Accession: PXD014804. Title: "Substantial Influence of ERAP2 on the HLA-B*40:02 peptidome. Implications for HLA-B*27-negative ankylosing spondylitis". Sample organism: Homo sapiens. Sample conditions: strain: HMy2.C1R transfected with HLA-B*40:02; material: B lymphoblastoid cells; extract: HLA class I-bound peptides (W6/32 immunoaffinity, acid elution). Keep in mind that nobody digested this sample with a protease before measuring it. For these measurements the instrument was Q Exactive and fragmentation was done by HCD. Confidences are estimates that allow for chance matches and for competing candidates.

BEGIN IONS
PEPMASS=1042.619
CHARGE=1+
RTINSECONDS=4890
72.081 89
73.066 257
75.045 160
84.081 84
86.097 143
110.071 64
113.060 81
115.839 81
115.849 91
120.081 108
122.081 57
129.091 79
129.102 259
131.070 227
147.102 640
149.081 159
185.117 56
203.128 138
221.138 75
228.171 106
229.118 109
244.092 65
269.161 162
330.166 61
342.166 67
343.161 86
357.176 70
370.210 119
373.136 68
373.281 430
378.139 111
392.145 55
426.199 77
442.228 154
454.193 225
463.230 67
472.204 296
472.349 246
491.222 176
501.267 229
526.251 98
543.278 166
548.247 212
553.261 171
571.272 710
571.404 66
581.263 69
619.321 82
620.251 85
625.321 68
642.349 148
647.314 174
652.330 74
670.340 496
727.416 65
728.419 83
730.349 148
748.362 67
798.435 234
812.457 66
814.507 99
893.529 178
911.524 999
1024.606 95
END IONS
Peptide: VEGADVVKLL
Chance of being right: 0.99
Other contenders: none
Theoretical neutral mass: 1041.6070 Da
Explained intensity: 50%
Cleavages seen: 7 of 9
Source protein: Hexokinase-1 (HK1, P19367)
Position in protein: 180-189
Organism: Homo sapiens
Precursor neutral mass: 1041.612 Da
Order taken from the database: V1-E2, G3-A4
Ions assigned: Imm-V = 72.081, Imm-K-17 = 84.081, Imm-L/I = 86.097, int. VK = 228.171, b2 = 229.118, int. GAD = 244.092, int. GADV = 343.161, b4 = 357.176, int. EGAD = 373.136, y3 = 373.281, b5-18 = 454.193, b5 = 472.204, y4 = 472.349, a6 = 543.278, b6-18 = 553.261, b6 = 571.272, a7 = 642.349, b7-18 = 652.330, b7 = 670.340, b8 = 798.435, y8 = 814.507, b9 = 911.524, precursor-18 = 1024.606